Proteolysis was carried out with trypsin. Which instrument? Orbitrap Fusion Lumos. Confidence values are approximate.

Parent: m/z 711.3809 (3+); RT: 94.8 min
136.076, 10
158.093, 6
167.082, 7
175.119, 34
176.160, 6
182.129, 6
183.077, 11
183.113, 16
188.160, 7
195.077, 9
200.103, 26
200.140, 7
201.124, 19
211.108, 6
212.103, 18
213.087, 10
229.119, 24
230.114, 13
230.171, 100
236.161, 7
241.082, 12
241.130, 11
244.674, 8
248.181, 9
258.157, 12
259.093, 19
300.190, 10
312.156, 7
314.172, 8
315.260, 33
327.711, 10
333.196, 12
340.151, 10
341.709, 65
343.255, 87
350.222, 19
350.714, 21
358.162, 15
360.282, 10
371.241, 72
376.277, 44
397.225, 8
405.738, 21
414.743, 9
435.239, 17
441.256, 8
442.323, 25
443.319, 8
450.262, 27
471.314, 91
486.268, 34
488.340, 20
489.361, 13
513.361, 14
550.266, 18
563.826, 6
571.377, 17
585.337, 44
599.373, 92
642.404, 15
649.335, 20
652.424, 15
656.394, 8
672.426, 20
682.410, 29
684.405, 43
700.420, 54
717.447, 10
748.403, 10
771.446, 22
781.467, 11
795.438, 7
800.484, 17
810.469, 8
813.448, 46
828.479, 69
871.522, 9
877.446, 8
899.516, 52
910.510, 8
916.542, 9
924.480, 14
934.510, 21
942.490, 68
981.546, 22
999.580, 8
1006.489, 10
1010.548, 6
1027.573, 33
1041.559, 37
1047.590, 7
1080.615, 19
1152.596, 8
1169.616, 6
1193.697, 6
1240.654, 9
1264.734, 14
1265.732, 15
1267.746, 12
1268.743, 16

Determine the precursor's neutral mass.
It comes to 2131.121 Da, via (m/z − 1.00728) × 3.

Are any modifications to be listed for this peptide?
Yes. Modification list: a TMT 6/10/11-plex tag on the N-terminus and oxidation on M15.

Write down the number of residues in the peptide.
16 residues long.

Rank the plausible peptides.
[+229.1629]-LQQTQAQVEEVVDIM[+15.9949]R
Confidence: 99%

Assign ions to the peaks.
* 230.171 = tag ion
* 599.373 = b3+
* 471.314 = b2+
* 343.255 = b1+
* 371.241 = y3-CH4SO+
* 828.479 = b5+
* 942.490 = y8-CH4SO+
* 700.420 = b4+
* 899.516 = b6+
* 813.448 = y7-CH4SO+
* 585.337 = y5-CH4SO+
* 684.405 = y6-CH4SO+
* 1041.559 = y9-CH4SO+
* 486.268 = y4-CH4SO+
* 175.119 = y1+
* 1027.573 = b7+
* 315.260 = a1+
* 682.410 = b4-H2O+
* 649.335 = y5+
* 672.426 = a4+
* 550.266 = y4+
* 800.484 = a5+
* 435.239 = y3+
* 571.377 = a3+
* 358.162 = int VEE
* 258.157 = y2-CH4SO+
* 748.403 = y6+
* 340.151 = int VEE-H2O
* 1006.489 = y8+
* 871.522 = a6+
* 1240.654 = y11-CH4SO+
* 877.446 = y7+
* 314.172 = int VVD
* 810.469 = b5-H2O+
* 999.580 = a7+
* 443.319 = a2+
* 1169.616 = y10-CH4SO+
* 1010.548 = b7-NH3+
* 158.093 = y1-NH3+

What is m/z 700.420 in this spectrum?
The peak at m/z 700.420 comes from b4+, that is, the first 4 residues (LQQT), charge 1+.

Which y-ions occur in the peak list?
y1, y3, y4, y5, y6, y7 and y8.